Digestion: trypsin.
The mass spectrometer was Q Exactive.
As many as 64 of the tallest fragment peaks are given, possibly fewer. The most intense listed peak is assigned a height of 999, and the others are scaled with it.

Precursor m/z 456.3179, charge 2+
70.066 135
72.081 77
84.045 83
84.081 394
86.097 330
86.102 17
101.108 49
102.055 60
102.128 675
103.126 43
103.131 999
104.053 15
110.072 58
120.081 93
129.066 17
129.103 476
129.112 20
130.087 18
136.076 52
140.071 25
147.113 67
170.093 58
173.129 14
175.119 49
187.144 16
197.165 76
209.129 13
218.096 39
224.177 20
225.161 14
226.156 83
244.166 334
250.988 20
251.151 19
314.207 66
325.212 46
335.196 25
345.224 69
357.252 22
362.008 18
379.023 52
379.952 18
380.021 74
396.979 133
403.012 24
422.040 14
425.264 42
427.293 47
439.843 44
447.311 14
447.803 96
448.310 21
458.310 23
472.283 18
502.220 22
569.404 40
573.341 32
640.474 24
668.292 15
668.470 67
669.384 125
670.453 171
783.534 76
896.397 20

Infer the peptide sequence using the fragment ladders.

A neutral mass of 910.621 Da follows from the precursor at m/z 456.3179 with charge 2+.

Reading from the C-terminal end, the y series starts at water plus a proton (19.018):
y1 147.113: +128.095 = K
y2 244.166: +97.053 = P
y3 357.252: +113.086 = L/I
y5 569.404: +212.152 = a gap consistent with L/I + V
y6 670.453: +101.049 = T
y7 783.534: +113.081 = L/I
From the last y ion to the intact peptide (MH+): 128.09 = K

Putting the steps together: KLT[gap 212.152]LPK. This is not a full sequence. L is written for L/I.

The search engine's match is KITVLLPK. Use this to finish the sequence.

212.152 Da is VL, whose residues add up to 212.152.
Its calculated mass is 910.622 Da, and the precursor gives 910.621.

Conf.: 99%
Assignments: 147.113: y1 | 244.166: y2 | 357.252: y3 | 569.404: y5 | 670.453: y6 | 783.534: y7 | 668.470: b6 | 129.103: y1-H2O | 130.087: y1-NH3 | 226.156: y2-H2O | 224.177: b2-H2O | 225.161: b2-NH3 | 101.108: a1 | 640.474: a6 | 447.311: precursor-H2O++ | 447.803: precursor-NH3++ | 314.207: internal ITV | 427.293: internal ITVL | 70.066: imm(P) | 72.081: imm(V) | 84.081: imm(K-NH3) | 86.097: imm(L/I)